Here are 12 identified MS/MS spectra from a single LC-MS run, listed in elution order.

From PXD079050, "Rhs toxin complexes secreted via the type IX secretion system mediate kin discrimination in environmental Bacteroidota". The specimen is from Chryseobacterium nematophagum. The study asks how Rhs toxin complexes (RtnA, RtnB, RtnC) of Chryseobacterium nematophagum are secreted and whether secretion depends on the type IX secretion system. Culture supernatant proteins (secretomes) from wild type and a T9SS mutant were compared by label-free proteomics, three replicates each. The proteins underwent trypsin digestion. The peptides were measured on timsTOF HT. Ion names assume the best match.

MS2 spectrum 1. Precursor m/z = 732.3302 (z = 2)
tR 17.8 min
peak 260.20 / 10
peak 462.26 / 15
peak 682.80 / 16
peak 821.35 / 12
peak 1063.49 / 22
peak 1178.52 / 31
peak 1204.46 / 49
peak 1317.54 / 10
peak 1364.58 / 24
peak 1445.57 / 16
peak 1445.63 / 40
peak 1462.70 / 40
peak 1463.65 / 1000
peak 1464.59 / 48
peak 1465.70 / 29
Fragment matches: 260.20 y(2) +IK, 462.26 y(4) +SD, 821.35 y(7) +EDD, 1063.49 y(10) +GGK, 1178.52 y(11) +D, 1364.58 y(13) +GE, 682.80 y(13)(2+), 1204.46 b(12), 1317.54 b(13) +I, 1463.65 precursor
Proposed sequence: VGEDGGKEDDSDIK
Match confidence: very likely, 90%
Mass error: +2.4 ppm
Protein: Outer membrane protein assembly factor BamA (bamA, A0A3M7TE86)

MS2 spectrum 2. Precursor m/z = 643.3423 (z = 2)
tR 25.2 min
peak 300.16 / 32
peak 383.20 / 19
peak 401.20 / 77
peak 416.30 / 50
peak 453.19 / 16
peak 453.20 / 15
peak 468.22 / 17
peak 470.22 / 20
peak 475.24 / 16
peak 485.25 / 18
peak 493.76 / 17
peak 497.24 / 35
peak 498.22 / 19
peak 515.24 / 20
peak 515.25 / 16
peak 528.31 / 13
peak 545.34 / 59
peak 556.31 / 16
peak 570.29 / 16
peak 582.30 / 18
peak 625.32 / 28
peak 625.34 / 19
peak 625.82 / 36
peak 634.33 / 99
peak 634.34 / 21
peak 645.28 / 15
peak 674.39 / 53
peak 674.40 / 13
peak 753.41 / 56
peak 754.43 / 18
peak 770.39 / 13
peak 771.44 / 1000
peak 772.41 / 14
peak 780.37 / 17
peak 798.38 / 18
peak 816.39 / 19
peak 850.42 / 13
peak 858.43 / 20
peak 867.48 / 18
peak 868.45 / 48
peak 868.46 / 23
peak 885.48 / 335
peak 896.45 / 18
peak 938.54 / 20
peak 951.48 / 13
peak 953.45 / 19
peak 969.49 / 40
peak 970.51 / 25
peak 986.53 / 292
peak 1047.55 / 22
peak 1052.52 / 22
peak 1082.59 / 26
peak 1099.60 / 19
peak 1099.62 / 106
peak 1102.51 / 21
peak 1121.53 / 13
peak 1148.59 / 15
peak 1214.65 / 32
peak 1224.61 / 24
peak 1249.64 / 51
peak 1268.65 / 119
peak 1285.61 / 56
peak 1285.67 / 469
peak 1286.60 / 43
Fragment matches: 416.30 y(3) +LRK, 545.34 y(4) +E, 674.39 y(5) +E, 771.44 y(6) +P, 885.48 y(7) +N, 986.53 y(8) +T, 493.76 y(8)(2+), 1099.60 y(9) +I, 1214.65 y(10) +D, 300.16 b(3) +ADI, 401.20 b(4) +T, 515.25 b(5) +N, 570.29 b(10)(2+), 528.31 y(4)-NH3, 867.48 y(7)-H2O, 868.45 y(7)-NH3, 969.49 y(8)-NH3, 485.25 y(8)-NH3(2+), 1082.59 y(9)-NH3, 383.20 b(4)-H2O, 497.24 b(5)-H2O, 498.22 b(5)-NH3, 634.34 precursor-H2O(2+), 1285.67 precursor
Proposed sequence: ADITNPEELRK
Match confidence: near certain, 99%
Mass error: +2.1 ppm
Protein: dTDP-glucose 4,6-dehydratase (rfbB, A0A3M7LFV1)

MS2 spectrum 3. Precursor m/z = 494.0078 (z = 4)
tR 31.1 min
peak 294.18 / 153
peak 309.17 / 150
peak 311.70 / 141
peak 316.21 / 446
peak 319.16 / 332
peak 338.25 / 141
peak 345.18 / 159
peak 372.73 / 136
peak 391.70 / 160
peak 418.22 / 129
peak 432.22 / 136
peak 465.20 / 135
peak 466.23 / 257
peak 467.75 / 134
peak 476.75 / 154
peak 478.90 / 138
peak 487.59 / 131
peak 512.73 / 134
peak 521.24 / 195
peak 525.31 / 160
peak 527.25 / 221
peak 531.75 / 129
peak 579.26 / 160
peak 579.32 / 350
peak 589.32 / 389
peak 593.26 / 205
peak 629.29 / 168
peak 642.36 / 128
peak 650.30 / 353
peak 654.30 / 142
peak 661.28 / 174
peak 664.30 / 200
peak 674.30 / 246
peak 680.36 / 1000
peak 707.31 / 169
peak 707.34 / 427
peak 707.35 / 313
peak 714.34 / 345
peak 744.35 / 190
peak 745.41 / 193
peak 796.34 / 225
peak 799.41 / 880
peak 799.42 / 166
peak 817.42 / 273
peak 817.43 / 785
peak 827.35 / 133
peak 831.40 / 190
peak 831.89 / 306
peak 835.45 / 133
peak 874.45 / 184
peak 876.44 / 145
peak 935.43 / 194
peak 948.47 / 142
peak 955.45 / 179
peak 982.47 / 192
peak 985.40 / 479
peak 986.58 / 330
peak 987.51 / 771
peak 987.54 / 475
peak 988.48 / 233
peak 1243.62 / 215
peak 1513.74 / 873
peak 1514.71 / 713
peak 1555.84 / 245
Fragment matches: 707.34 y(6), 418.22 y(7)(2+) +K, 650.30 y(11)(2+), 714.34 y(12)(2+) +K, 1514.71 y(13) +S, 831.40 y(14)(2+) +F, 817.42 y(7)-H2O
Proposed sequence: VIVFSKGDEYKNYDPAK
Match confidence: very likely, 90%
Mass error: +4.0 ppm
Protein: peptidylprolyl isomerase (D1632_09790, A0A3M7LFE4)

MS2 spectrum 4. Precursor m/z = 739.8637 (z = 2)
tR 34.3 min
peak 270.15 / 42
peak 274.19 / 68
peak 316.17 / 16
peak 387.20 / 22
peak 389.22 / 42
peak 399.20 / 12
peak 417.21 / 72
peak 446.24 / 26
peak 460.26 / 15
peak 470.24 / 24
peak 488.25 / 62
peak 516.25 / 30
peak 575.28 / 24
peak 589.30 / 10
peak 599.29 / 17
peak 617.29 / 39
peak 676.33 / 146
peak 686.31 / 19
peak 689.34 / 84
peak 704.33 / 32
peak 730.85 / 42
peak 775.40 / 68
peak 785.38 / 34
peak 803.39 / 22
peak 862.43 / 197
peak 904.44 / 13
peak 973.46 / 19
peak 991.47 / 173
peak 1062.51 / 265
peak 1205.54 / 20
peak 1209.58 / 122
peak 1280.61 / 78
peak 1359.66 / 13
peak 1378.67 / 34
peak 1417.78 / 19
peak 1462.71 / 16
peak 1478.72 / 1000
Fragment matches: 488.25 y(4), 575.28 y(5) +S, 775.40 y(7) +SL, 862.43 y(8) +S, 389.22 b(3) +M[+15.9949]LK, 704.33 b(6) +NNS, 904.44 b(8) +SL, 991.47 b(9) +S, 470.24 y(4)-H2O, 599.29 b(5)-H2O, 730.85 precursor-H2O(2+), 1478.72 precursor
Proposed sequence: M[+15.9949]LKNNSSLSPSER
Match confidence: very likely, 90%
Mass error: -4.5 ppm
Protein: Crp/Fnr family transcriptional regulator (D1632_07560, A0A3M7LBQ5)

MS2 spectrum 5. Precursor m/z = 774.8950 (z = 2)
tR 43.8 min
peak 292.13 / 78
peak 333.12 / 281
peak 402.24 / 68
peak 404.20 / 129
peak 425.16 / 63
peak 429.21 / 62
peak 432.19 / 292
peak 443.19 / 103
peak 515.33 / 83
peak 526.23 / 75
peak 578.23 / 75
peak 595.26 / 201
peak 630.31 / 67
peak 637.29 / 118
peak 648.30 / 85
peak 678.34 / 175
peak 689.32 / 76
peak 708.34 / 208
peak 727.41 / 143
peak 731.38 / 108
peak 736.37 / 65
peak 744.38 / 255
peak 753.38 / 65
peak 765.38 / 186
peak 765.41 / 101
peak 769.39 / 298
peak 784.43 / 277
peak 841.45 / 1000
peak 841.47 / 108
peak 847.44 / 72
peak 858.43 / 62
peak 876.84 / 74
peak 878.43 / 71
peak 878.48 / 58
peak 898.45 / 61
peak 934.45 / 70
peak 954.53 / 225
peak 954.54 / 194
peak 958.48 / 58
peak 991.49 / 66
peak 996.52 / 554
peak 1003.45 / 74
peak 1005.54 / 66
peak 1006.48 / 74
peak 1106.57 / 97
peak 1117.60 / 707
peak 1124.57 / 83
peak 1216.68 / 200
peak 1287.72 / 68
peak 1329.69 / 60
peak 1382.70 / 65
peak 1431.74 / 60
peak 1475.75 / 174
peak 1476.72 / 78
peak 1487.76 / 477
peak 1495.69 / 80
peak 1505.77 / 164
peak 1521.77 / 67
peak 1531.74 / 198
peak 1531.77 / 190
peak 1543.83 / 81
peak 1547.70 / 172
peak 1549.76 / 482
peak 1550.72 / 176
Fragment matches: 402.24 y(4), 515.33 y(5) +L, 727.41 y(7) +PD, 784.43 y(8) +G, 841.45 y(9) +G, 954.53 y(10) +L, 1117.60 y(11) +Y, 1216.68 y(12) +V, 1287.72 y(13) +A, 333.12 b(3) +M[+15.9949]NA, 432.19 b(4) +V, 595.26 b(5) +Y, 708.34 b(6) +L, 578.23 b(5)-NH3, 404.20 a(4)
Proposed sequence: M[+15.9949]NAVYLGGPDLGLGR
Match confidence: near certain, 99%
Mass error: -0.8 ppm

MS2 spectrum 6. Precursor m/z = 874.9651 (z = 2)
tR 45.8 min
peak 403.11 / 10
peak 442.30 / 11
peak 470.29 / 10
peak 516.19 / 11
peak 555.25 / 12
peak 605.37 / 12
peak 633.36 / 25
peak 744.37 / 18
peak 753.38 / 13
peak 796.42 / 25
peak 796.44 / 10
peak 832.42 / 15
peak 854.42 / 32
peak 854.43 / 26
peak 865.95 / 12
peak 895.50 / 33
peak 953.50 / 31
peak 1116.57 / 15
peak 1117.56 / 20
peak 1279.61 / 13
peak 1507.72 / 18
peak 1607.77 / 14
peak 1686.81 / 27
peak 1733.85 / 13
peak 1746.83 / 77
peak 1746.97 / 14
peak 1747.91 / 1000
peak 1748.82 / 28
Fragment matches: 753.38 y(6), 854.43 y(7) +T, 953.50 y(8) +V, 1116.57 y(9) +Y, 1279.61 y(10) +Y, 1507.72 y(12) +DL, 633.36 b(5), 796.42 b(6) +Y, 895.50 b(7) +V, 605.37 a(5), 865.95 precursor-H2O(2+)
Proposed sequence: KLDLYYVTLTNYDK
Match confidence: very likely, 90%
Mass error: +7.1 ppm
Protein: 2,3-bisphosphoglycerate-independent phosphoglycerate mutase (gpmI, A0A3M7TFB7)

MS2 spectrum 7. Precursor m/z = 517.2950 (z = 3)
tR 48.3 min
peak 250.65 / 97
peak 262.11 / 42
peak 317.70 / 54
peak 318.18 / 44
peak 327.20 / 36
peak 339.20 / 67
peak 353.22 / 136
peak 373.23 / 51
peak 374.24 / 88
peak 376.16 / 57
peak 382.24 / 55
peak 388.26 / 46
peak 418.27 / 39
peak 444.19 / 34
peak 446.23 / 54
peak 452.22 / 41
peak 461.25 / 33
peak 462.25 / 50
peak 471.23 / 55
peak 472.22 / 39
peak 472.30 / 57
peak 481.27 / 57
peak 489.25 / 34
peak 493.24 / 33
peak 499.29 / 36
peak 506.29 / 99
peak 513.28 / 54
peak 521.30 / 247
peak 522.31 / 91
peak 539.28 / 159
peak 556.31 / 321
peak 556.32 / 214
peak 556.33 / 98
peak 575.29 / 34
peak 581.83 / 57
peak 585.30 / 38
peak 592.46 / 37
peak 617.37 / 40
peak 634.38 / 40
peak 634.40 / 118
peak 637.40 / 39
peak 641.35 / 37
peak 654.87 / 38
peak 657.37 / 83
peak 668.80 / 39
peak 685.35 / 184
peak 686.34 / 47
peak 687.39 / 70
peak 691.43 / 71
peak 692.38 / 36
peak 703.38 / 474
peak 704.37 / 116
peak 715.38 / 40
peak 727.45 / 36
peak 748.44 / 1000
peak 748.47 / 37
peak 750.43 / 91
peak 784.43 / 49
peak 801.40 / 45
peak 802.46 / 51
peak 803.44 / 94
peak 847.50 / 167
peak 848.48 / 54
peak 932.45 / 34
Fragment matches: 374.24 y(3) +NIK, 521.30 y(4) +F, 634.40 y(5) +L, 317.70 y(5)(2+), 691.43 y(6) +G, 748.44 y(7) +G, 847.50 y(8) +V, 499.29 b(4), 556.31 b(5) +G, 703.38 b(6) +F, 802.46 b(7) +V, 617.37 y(5)-NH3, 353.22 b(3)-H2O, 481.27 b(4)-H2O, 539.28 b(5)-NH3, 784.43 b(7)-H2O, 506.29 b(10)-H2O(2+), 327.20 internal VGGL
Proposed sequence: KIEQGFVGGLFNIK
Match confidence: near certain, 99%
Mass error: -2.1 ppm
Protein: Periplasmic beta-glucosidase (bglX, A0A3M7L6Z4)

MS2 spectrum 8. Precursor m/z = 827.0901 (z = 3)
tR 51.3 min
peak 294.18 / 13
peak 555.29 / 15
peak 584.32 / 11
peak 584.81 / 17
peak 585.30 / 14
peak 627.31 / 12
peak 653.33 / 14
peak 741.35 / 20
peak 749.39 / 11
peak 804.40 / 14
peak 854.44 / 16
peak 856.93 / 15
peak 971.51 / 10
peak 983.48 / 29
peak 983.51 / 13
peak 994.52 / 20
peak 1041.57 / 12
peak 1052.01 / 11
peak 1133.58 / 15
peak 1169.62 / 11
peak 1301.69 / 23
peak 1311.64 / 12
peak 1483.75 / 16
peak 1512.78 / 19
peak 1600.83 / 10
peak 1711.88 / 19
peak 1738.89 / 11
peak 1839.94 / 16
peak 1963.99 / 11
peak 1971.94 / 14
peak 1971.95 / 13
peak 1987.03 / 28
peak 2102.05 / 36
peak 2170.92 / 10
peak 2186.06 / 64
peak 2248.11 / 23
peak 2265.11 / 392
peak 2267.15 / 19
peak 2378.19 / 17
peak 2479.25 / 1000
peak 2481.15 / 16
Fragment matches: 294.18 y(2) +FK, 627.31 y(5) +FAD, 741.35 y(6) +N, 854.44 y(7) +I, 983.48 y(8) +E, 584.81 y(10)(2+) +GK, 1483.75 y(13) +SLD, 1711.88 y(15) +VE, 1839.94 y(16) +K, 1987.03 y(17) +F, 2102.05 y(18) +D, 2265.11 y(19) +Y, 2378.19 y(20) +I, 1311.64 b(11), 1738.89 b(15), 2186.06 b(19), 2248.11 y(19)-NH3, 804.40 b(14)-H2O(2+), 2479.25 precursor
Proposed sequence: TIYDFKVESLDGKEINFADFK
Match confidence: near certain, 99%
Mass error: +6.7 ppm

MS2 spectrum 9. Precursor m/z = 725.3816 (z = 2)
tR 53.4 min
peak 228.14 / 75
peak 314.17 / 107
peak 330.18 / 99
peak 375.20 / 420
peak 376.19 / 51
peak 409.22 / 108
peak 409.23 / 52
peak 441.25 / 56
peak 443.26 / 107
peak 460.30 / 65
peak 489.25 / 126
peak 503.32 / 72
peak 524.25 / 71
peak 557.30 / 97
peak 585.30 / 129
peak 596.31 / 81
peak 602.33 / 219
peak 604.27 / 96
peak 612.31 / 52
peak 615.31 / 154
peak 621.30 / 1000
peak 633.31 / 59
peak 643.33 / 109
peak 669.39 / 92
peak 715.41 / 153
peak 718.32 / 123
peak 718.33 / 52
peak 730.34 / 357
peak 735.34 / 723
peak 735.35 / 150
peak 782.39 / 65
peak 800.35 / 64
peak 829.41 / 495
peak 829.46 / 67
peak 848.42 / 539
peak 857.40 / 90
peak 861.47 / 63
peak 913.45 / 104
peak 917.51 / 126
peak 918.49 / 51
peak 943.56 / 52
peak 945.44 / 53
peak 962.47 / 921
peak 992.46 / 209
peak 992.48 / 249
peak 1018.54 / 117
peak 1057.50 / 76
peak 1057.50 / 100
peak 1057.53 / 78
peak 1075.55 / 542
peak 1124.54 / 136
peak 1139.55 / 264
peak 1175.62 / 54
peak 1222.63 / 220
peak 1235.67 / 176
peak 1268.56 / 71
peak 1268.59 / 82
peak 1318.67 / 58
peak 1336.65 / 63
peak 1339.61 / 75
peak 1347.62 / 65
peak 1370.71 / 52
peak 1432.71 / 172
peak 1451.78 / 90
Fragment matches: 409.22 y(3) +FSR, 524.25 y(4) +D, 621.30 y(5) +P, 735.34 y(6) +N, 848.42 y(7) +L, 962.47 y(8) +N, 1075.55 y(9) +L, 1222.63 y(10) +F, 1336.65 y(11) +N, 228.14 b(2) +IN, 375.20 b(3) +F, 602.33 b(5) +LN, 715.41 b(6) +L, 829.46 b(7) +N, 604.27 y(5)-NH3, 718.32 y(6)-NH3, 945.44 y(8)-NH3, 1057.53 y(9)-H2O, 1318.67 y(11)-H2O, 585.30 b(5)-NH3, 489.25 internal NFLN
Proposed sequence: INFLNLNPDFSR
Match confidence: near certain, 99%
Mass error: +5.1 ppm
Protein: Alpha/beta hydrolase (D1632_12820, A0A3M7L943)

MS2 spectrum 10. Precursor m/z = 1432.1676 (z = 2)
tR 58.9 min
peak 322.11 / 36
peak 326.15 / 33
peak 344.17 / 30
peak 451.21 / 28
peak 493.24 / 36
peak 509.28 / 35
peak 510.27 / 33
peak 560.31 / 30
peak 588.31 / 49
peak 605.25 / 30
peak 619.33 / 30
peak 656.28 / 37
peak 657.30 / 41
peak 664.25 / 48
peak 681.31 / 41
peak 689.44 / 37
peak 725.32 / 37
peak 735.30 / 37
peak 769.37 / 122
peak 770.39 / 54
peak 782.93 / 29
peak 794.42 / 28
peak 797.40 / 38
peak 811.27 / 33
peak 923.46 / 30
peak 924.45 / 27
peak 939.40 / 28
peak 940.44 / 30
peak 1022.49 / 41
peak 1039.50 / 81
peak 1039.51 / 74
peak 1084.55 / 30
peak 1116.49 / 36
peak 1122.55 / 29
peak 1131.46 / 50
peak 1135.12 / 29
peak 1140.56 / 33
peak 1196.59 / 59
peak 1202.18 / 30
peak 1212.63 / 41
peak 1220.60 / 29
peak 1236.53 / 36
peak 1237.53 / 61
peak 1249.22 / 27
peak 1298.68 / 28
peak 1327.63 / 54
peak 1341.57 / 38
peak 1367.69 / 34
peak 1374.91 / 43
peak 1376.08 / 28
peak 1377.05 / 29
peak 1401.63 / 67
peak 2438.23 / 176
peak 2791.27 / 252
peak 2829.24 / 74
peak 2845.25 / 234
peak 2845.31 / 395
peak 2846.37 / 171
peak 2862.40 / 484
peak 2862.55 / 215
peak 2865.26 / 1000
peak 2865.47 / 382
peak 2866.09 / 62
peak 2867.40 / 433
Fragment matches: 681.31 y(5), 794.42 y(6) +I, 923.46 y(7) +E, 493.24 b(4), 656.28 b(5) +Y, 769.37 b(6) +I, 940.44 b(8) +NG, 1039.51 b(9) +V, 1140.56 b(10) +T, 1022.49 b(9)-NH3, 1122.55 b(10)-H2O
Proposed sequence: LYDTYINGVTWEQELDEINQYEK
Match confidence: very likely, 90%
Mass error: -1.0 ppm

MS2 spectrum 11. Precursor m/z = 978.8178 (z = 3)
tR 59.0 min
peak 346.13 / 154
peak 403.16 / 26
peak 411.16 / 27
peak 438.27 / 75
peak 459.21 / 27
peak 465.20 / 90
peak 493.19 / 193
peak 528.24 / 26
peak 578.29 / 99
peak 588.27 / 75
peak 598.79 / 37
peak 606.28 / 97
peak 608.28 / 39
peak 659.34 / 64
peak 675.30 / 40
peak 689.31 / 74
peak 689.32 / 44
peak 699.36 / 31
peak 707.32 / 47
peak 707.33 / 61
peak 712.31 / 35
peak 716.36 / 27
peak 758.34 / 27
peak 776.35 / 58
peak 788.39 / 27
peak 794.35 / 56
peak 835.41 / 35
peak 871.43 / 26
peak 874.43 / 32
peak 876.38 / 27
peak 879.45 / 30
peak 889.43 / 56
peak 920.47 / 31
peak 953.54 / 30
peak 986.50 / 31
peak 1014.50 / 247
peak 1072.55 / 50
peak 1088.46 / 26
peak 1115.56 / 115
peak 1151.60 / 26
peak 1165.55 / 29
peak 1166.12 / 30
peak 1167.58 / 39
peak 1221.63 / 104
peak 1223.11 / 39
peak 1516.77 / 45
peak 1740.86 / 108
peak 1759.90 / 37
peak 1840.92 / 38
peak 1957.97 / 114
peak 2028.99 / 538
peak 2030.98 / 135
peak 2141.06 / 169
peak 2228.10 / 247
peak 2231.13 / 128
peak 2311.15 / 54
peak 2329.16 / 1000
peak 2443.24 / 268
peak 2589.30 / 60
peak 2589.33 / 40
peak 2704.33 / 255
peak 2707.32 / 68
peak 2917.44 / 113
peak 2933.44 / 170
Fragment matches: 438.27 y(3) +YKK, 953.54 y(8), 835.41 y(14)(2+), 1740.86 y(15) +A, 920.47 y(16)(2+) +V, 1014.50 y(18)(2+) +GM, 2141.06 y(19) +I, 2228.10 y(20) +S, 2329.16 y(21) +T, 1221.63 y(22)(2+) +L, 2589.30 y(23) +F, 2704.33 y(24) +D, 346.13 b(3) +TED, 493.19 b(4) +F, 606.28 b(5) +L, 707.32 b(6) +T, 794.35 b(7) +S, 2311.15 y(21)-H2O, 588.27 b(5)-H2O, 689.31 b(6)-H2O, 776.35 b(7)-H2O, 889.43 b(8)-H2O, 465.20 a(4), 578.29 a(5)
Proposed sequence: TEDFLTSIGMVALC[+57.0215]GDRDSILSDYKK
Match confidence: very likely, 90%
Mass error: +5.6 ppm

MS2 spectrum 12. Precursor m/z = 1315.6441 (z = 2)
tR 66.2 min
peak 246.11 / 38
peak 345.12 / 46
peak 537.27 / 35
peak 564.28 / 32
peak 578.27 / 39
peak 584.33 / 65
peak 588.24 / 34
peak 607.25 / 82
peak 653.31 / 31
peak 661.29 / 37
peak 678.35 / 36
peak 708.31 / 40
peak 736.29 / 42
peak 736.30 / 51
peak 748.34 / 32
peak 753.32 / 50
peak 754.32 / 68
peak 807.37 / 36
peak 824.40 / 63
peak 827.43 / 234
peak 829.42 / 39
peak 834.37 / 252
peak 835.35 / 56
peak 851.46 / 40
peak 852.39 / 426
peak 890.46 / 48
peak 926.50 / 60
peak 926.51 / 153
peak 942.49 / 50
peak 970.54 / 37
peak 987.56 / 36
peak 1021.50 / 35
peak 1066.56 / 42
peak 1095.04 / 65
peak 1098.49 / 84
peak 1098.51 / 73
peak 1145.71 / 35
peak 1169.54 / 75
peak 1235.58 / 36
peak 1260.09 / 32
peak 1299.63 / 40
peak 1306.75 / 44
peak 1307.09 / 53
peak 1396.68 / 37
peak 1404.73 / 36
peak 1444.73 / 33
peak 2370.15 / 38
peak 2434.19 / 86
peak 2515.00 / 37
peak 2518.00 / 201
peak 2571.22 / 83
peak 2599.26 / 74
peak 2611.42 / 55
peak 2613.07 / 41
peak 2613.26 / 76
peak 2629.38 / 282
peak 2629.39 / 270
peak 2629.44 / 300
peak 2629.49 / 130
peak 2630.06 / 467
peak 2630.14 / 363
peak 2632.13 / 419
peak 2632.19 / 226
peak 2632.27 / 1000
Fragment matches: 537.27 y(4), 1098.51 y(8), 1169.54 y(9) +A, 1396.68 y(12) +GLG, 753.32 b(7), 852.39 b(8) +V, 1404.73 b(14), 588.24 b(6)-H2O, 736.30 b(7)-NH3, 834.37 b(8)-H2O, 835.35 b(8)-NH3, 1444.73 b(15)-NH3, 824.40 a(8)
Proposed sequence: DNGGVYFVPALTGLGAPYWDQYAR
Match confidence: very likely, 90%
Mass error: +5.1 ppm
Protein: Glycerol kinase (glpK, A0A3M7TBV5)